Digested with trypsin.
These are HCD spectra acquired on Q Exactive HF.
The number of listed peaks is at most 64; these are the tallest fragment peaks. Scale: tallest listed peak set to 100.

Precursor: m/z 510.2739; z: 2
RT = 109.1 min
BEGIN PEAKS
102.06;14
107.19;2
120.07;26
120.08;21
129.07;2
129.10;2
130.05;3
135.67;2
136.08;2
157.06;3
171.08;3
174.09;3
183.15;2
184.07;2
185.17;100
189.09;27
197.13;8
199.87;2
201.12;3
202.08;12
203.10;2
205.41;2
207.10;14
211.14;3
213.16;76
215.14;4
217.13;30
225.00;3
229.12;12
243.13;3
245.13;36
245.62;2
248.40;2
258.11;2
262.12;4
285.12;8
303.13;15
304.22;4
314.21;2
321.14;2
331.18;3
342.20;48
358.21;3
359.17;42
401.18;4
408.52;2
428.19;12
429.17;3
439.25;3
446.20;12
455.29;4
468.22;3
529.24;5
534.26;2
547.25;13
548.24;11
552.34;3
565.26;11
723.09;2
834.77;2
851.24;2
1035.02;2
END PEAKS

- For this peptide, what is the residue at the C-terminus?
  T, threonine.

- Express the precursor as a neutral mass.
  1018.533 Da, from (m/z − 1.00728) × 2.

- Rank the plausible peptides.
  IVEIPFNST [very strong]

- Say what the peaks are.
  102.06 (y1-H2O), 120.07 (y1), 120.08 (immonium F), 174.09 (internal NS-CO), 183.15 (internal IP-CO), 184.07 (internal NS-H2O), 185.17 (a2), 189.09 (y2-H2O), 201.12 (internal VE-CO), 202.08 (internal NS), 207.10 (y2), 211.14 (internal IP), 213.16 (b2), 215.14 (internal EI-CO), 217.13 (internal PF-CO), 229.12 (internal VE), 243.13 (internal EI), 245.13 (internal PF), 262.12 (internal FN), 303.13 (y3-H2O), 314.21 (a3), 321.14 (y3), 342.20 (b3), 358.21 (internal IPF), 359.17 (internal PFN), 439.25 (internal VEIP), 446.20 (internal PFNS), 455.29 (b4), 547.25 (y5-H2O), 548.24 (y5-NH3), 552.34 (b5), 565.26 (y5)

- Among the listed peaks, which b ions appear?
  b2, b3, b4 and b5.